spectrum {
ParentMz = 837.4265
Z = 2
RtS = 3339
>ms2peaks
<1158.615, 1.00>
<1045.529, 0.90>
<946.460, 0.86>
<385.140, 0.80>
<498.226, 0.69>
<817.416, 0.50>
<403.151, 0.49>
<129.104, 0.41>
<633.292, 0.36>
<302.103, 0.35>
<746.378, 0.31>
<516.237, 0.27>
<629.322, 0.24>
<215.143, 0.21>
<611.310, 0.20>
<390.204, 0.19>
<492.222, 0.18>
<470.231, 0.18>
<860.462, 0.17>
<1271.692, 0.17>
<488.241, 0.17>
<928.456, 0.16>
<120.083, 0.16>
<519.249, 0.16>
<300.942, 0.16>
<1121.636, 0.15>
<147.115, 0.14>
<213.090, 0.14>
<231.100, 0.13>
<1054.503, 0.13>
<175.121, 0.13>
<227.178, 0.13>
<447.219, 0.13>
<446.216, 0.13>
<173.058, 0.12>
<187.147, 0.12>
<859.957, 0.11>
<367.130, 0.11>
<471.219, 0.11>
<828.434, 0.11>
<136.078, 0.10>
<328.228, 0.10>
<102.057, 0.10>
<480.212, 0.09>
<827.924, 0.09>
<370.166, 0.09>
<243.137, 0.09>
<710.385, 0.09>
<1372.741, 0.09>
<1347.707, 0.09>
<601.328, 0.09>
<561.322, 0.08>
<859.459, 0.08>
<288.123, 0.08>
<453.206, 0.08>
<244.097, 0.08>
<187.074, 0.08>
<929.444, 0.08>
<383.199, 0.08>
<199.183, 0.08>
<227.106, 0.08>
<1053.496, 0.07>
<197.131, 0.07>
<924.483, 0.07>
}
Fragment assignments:
- Imm-E, 102.06
- y1-H2O, 129.10
- y1, 147.12
- b2, 173.06
- internal GE, 187.07
- internal TI-CO, 187.15
- internal TI-H2O, 197.13
- internal IL-CO, 199.18
- internal ET-H2O, 213.09
- internal TI, 215.14
- internal IL, 227.18
- internal ET, 231.10
- internal NE, 244.10
- internal GET, 288.12
- b3, 302.10
- internal TIL, 328.23
- b4-H2O, 385.14
- y3, 390.20
- b4, 403.15
- a5, 488.24
- b5-H2O, 498.23
- b5, 516.24
- y4, 519.25
- a6, 601.33
- b6-H2O, 611.31
- b6, 629.32
- y5, 633.29
- b7-H2O, 710.39
- y6, 746.38
- y7, 817.42
- y8-H2O, 928.46
- y8, 946.46
- y9, 1045.53
- y10, 1158.62
- y11, 1271.69
- y12, 1372.74
Proposed sequence: DGETILVEALNENEK - 0.99
Elemental formula: C70H116N18O29
Bonds covered: 12 of 14
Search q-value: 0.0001
From protein: S1-like domain-containing RNA-binding protein (RAK27_17415, A0AAW9K9F3)
Position in protein: 279-293
Order taken from the database: D1-G2, N13-E14

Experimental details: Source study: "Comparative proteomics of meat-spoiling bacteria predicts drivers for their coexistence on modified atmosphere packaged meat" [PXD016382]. Enzymatic digestion was performed using trypsin. Peptides were fragmented with HCD and the spectra were recorded on Q Exactive HF-X.